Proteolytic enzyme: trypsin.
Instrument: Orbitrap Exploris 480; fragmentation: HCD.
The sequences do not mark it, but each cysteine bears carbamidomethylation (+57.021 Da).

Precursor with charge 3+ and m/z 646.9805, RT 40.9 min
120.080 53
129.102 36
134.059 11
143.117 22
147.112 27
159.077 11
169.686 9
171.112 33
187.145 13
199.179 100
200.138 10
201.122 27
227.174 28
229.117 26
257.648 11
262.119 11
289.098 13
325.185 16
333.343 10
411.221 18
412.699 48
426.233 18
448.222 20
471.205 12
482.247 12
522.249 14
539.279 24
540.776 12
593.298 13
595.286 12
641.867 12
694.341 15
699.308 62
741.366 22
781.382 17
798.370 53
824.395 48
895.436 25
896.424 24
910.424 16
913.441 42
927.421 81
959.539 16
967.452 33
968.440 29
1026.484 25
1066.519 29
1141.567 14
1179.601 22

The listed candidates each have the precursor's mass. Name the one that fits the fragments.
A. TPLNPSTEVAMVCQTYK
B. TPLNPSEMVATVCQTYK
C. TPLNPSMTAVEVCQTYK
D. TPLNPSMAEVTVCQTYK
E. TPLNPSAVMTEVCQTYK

C; TPLNPSMTAVEVCQTYK. Match counts for b and y ions: 7 for A, 7 for B, 10 for C, 8 for D and 8 for E.

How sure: high, 99%
Peak labels: y1-H2O at 129.102 | y1 at 147.112 | a2 at 171.112 | internal VE-CO at 201.122 | internal VE at 229.117 | internal PLN at 325.185 | y3 at 411.221 | b4 at 426.233 | y4-NH3 at 522.249 | y4 at 539.279 | b6-NH3 at 593.298 | y5 at 699.308 | b7 at 741.366 | y6 at 798.370 | b8-H2O at 824.395 | b9-H2O at 895.436 | b9-NH3 at 896.424 | y16-H2O^2 at 910.424 | b9 at 913.441 | y7 at 927.421 | y8 at 1026.484